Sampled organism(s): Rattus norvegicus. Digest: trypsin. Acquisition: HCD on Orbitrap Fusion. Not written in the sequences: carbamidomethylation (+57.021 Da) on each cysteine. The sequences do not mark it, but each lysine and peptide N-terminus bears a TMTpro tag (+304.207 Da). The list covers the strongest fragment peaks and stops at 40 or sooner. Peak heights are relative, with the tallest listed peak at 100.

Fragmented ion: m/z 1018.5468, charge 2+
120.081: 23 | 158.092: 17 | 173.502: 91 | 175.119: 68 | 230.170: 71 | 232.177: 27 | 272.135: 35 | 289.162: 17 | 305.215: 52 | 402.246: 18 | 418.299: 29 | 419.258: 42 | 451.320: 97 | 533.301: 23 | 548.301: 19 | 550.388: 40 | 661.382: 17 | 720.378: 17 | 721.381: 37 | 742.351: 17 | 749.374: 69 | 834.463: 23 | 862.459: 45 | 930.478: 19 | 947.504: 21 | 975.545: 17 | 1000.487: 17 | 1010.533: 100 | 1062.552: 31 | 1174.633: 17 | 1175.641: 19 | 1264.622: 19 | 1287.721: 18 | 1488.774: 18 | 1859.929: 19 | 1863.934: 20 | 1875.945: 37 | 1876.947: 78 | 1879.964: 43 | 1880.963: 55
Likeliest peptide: NNSELLNNLGNFINR
ID confidence: 0.99
Next best: none
Modified residues: only the fixed ones | Formula: C81[13C]7H143N25[15N]2O28 | Calculated monoisotopic mass: 2035.0771 Da | Precursor mass error: +0.9 ppm | Intensity explained: 42% | Cleavages seen: 10 of 14 | Observed mass: 2035.079 Da | Order not fixed by the main ion series: S3-E4, N8-L9, G10-F12
Peak annotations: y1 175.12, y2 289.16, y3 402.25, y6 720.38, y8 947.50, y10 1174.63, y11 1287.72, b1 419.26, b2 533.30, b4 749.37, b5 862.46, b6 975.55, y1-NH3 158.09, y2-NH3 272.14, y8-NH3 930.48, a4 721.38, a5 834.46, imm. F 120.08, tag ion 305.22, y10 13C 1175.64